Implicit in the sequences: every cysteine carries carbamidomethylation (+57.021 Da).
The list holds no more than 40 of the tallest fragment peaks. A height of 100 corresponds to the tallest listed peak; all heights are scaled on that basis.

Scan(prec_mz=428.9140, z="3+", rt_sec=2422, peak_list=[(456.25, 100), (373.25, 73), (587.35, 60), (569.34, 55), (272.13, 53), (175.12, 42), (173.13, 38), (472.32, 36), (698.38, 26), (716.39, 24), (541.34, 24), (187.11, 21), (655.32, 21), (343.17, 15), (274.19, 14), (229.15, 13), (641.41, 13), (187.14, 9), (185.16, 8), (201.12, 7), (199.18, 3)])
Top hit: RN(deam)ALLEN(deam)VVVR, 99%
Mods: deamidation on N2 and deamidation on N7 | Formula: C55H97N17O18 | Theoretical neutral mass: 1283.7198 Da | Precursor error: +0.3 ppm | Neutral mass: 1283.720 Da | Order not shown by the fragments: R1-N2
Assignments:
* 175.12 = y(1)
* 272.13 = b(2)
* 274.19 = y(2)
* 343.17 = b(3)
* 373.25 = y(3)
* 456.25 = b(4)
* 472.32 = y(4)
* 541.34 = a(5)
* 569.34 = b(5)
* 587.35 = y(5)
* 698.38 = b(6)
* 716.39 = y(6)

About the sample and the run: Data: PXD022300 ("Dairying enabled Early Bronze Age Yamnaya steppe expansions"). The digesting enzyme was trypsin. Which instrument? Q Exactive HF.